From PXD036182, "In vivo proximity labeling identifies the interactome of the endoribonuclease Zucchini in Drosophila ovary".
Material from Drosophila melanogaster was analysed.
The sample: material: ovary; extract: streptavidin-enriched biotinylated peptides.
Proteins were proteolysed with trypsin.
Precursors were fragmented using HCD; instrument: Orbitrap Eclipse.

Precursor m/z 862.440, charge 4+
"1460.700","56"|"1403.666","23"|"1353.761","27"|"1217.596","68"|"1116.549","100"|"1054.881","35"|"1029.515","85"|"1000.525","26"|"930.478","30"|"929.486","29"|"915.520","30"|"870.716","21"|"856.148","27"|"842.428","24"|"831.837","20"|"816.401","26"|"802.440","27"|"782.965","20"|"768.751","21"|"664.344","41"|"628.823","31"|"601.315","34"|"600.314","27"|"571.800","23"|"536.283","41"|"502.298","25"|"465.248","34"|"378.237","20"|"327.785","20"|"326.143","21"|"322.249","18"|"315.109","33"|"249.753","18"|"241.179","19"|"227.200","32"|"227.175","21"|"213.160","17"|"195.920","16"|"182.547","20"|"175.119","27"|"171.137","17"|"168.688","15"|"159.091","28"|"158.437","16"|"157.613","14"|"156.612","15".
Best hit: WPQYVAALAAAGGAFAAGTVLGWTSPAETEIVDR (prob. 90%)
Modifications: none
Calculated monoisotopic mass: 3445.7307 Da
Explained intensity: 37%
Organism: Drosophila melanogaster
Measured neutral mass: 3445.731 Da
Order not shown by the fragments: W1-A7, A10-L21, P26-E30, I31-D33
Matched peaks: [(1116.55, "y10"), (1029.52, "y9"), (1217.60, "y11"), (1460.70, "y13"), (929.49, "b8"), (159.09, "immonium W"), (175.12, "y1"), (1000.53, "b9"), (816.40, "b7"), (502.30, "y4"), (1403.67, "y12")]